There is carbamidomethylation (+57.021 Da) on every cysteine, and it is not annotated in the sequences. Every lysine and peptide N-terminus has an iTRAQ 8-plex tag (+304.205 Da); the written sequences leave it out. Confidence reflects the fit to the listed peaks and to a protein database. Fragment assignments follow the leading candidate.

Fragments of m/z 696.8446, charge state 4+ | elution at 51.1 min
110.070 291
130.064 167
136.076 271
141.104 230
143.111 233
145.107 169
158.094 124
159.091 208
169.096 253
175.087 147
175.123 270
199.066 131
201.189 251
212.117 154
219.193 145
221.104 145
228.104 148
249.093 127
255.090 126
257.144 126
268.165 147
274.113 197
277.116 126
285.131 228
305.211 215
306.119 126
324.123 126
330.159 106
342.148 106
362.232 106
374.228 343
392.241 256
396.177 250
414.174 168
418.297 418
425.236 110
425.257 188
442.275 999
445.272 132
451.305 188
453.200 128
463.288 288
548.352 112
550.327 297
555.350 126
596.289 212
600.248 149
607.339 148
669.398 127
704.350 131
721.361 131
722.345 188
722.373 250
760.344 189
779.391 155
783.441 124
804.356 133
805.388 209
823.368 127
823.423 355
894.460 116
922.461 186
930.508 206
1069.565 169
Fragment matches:
H immonium	110.070
y1-NH3	158.094
W immonium	159.091
internal-PAV	268.165
whole tag	305.211
b1	392.241
internal-EHF	414.174
y4-NH3	425.257
y4	442.275
b2-H2O	445.272
b2	463.288
b4	607.339
y6	669.398
b5-H2O	704.350
b5	722.373
y7	783.441
b6-H2O	805.388
b6	823.423
b7	922.461
y8	930.508
b8	1069.565
Possible sequences:
1. SASGDTVFWGEHFEFNNLPAVR | confident
PTMs: only the fixed ones | Elemental formula: C120[13C]7H182N33[15N]O37 | Mass error: -4.2 ppm | Cleavages seen: 11 of 21 | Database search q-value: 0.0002 | Observed mass: 2783.349 Da | Residues the ladder does not order: S3-G4, W9-E14, N17-L18, P19-R22

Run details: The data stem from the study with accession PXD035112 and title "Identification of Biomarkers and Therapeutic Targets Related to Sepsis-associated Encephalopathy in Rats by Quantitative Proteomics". Sample organism: Rattus norvegicus. Whole brains (3 pooled per tube) lysed in SDS buffer, reduced, alkylated, trypsin digested, iTRAQ 8-plex labelled, high-pH reversed-phase fractionated into 12 fractions, nano-LC C18 with data-dependent acquisition on a TripleTOF 5600. Sample conditions: strain: Sprague-Dawley; material: whole brain tissue; time: 24 h after surgery; mixed groups: cecal ligation and puncture sepsis and sham surgery. Digestion enzyme: trypsin. The measurements were made on TripleTOF 5600.